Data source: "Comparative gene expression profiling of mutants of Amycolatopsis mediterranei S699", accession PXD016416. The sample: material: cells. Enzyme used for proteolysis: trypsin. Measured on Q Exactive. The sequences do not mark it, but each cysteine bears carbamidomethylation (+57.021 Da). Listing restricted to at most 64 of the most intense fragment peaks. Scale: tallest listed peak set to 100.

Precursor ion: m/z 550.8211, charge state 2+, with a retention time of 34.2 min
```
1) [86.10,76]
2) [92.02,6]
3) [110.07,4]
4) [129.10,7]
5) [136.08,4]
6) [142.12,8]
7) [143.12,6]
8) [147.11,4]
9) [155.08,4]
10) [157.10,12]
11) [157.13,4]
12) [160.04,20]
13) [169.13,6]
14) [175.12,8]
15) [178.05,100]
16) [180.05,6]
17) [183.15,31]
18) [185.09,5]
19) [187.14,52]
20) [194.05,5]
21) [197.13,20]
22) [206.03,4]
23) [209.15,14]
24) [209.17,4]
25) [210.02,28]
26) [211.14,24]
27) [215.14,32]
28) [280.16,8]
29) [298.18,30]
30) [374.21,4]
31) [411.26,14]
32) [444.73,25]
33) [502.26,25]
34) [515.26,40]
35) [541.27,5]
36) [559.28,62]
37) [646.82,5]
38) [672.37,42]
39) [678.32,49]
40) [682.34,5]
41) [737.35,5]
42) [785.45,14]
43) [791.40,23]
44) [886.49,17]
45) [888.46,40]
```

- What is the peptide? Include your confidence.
  LTTLIGPGGSGK
P(correct): 99%

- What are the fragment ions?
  {"imm L/I": 86.10, "y_1-H2O": 129.10, "y_1": 147.11, "internal GP": 155.08, "a_2": 187.14, "b_2-H2O": 197.13, "b_2": 215.14, "b_3-H2O": 298.18, "b_4-H2O": 411.26, "y_6": 502.26, "y_7-H2O": 541.27, "y_7": 559.28, "y_8": 672.37, "y_9": 785.45, "y_10": 886.49}
Probable co-eluting peptide: LTPLYPNER, 2+, precursor 551.80. Ions: y_1 175.12, y_4 515.26, y_5 678.32, y_6 791.40, y_7 888.46